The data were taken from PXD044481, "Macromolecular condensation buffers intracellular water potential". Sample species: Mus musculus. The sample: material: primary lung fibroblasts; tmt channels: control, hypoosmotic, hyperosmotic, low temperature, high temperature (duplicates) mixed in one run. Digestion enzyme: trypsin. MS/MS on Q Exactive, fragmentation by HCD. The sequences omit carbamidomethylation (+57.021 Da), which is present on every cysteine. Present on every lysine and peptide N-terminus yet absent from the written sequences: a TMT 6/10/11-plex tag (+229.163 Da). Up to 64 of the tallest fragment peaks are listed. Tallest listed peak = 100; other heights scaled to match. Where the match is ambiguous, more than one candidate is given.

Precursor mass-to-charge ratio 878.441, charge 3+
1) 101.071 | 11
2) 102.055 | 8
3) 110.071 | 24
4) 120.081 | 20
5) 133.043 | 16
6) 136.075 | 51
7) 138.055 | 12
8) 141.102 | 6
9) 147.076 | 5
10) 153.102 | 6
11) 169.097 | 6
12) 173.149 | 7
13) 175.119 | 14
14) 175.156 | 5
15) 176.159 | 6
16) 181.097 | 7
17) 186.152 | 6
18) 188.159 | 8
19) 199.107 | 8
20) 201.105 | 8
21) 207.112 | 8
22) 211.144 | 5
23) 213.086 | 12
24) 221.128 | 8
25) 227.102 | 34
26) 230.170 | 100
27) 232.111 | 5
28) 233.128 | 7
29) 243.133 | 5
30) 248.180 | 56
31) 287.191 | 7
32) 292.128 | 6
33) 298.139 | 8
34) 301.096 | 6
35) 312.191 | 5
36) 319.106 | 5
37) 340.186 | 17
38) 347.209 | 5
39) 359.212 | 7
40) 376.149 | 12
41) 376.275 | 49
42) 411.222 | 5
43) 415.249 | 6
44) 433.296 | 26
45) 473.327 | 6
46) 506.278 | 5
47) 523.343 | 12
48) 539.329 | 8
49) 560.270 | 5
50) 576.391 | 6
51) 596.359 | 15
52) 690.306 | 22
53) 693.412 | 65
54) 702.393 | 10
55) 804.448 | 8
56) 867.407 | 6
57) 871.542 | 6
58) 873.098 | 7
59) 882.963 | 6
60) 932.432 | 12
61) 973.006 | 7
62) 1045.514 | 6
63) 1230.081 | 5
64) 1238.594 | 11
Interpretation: GQCDLELINVCNENSLFK with a sodium ion in place of a proton (+21.982 Da) (unlocalised)
Estimated probability: 0.40
Other possibilities: another sequence or form (confidence 0.60)
Precursor neutral mass: 2632.301 Da
Fragment assignments:
1) 101.071 | 11 = imm. Q
2) 102.055 | 8 = imm. E
3) 110.071 | 24 = ?
4) 120.081 | 20 = imm. F
5) 133.043 | 16 = imm. C(cam)
6) 136.075 | 51 = ?
7) 138.055 | 12 = ?
8) 141.102 | 6 = ?
9) 147.076 | 5 = ?
10) 153.102 | 6 = ?
11) 169.097 | 6 = ?
12) 173.149 | 7 = ?
13) 175.119 | 14 = ?
14) 175.156 | 5 = ?
15) 176.159 | 6 = ?
16) 181.097 | 7 = ?
17) 186.152 | 6 = ?
18) 188.159 | 8 = ?
19) 199.107 | 8 = ?
20) 201.105 | 8 = ?
21) 207.112 | 8 = ?
22) 211.144 | 5 = ?
23) 213.086 | 12 = ?
24) 221.128 | 8 = ?
25) 227.102 | 34 = ?
26) 230.170 | 100 = intact tag
27) 232.111 | 5 = ?
28) 233.128 | 7 = ?
29) 243.133 | 5 = ?
30) 248.180 | 56 = ?
31) 287.191 | 7 = b1
32) 292.128 | 6 = ?
33) 298.139 | 8 = ?
34) 301.096 | 6 = ?
35) 312.191 | 5 = ?
36) 319.106 | 5 = ?
37) 340.186 | 17 = ?
38) 347.209 | 5 = ?
39) 359.212 | 7 = ?
40) 376.149 | 12 = ?
41) 376.275 | 49 = y1
42) 411.222 | 5 = ?
43) 415.249 | 6 = b2
44) 433.296 | 26 = ?
45) 473.327 | 6 = ?
46) 506.278 | 5 = ?
47) 523.343 | 12 = y2
48) 539.329 | 8 = ?
49) 560.270 | 5 = ?
50) 576.391 | 6 = ?
51) 596.359 | 15 = ?
52) 690.306 | 22 = b4
53) 693.412 | 65 = ?
54) 702.393 | 10 = ?
55) 804.448 | 8 = ?
56) 867.407 | 6 = ?
57) 871.542 | 6 = ?
58) 873.098 | 7 = ?
59) 882.963 | 6 = ?
60) 932.432 | 12 = b6
61) 973.006 | 7 = ?
62) 1045.514 | 6 = b7
63) 1230.081 | 5 = ?
64) 1238.594 | 11 = ?